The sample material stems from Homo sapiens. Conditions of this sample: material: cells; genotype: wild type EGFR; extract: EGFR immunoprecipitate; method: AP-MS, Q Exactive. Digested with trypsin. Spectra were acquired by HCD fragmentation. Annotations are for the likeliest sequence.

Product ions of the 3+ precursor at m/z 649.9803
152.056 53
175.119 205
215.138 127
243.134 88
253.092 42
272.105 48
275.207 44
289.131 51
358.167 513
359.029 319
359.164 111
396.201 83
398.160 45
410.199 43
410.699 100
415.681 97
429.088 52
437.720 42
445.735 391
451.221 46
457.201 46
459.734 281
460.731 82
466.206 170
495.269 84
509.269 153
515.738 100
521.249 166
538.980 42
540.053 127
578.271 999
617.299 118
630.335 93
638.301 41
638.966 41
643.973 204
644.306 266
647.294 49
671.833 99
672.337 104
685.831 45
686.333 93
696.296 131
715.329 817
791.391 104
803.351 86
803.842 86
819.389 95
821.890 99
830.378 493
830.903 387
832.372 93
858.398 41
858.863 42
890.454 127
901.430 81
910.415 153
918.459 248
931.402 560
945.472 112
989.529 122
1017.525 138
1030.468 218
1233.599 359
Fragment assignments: 175.119: y1 +R, 521.249: y4 +SC(cam)V, 578.271: y5 +G, 715.329: y6 +H, 358.167: y6 2+, 415.681: y7 2+ +D, 931.402: y8 +T, 466.206: y8 2+, 1030.468: y9 +V, 515.738: y9 2+, 910.415: y15 2+, 289.131: b2 +KC(cam), 819.389: b6, 410.199: b6 2+, 918.459: b7 +V, 459.734: b7 2+, 1017.525: b8 +V, 509.269: b8 2+, 1233.599: b10 +TD, 617.299: b10 2+, 685.831: b11 2+ +H, 457.201: y8-H2O 2+, 821.890: y14-NH3 2+, 272.105: b2-NH3, 901.430: b7-NH3, 451.221: b7-NH3 2+, 791.391: a6, 989.529: a8, 643.973: precursor-H2O 3+, 644.306: precursor-NH3 3+, 253.092: int. DH, 630.335: int. PRNYV
Proposed sequence: KC(cam)PRNYVVTDHGSC(cam)VR (0.99)
Mods: carbamidomethylation on C2 and carbamidomethylation on C14
Error: -0.6 ppm
Explained intensity: 64%
Organism: Homo sapiens
Residues whose order the peaks leave open: P3-Y6, S13-V15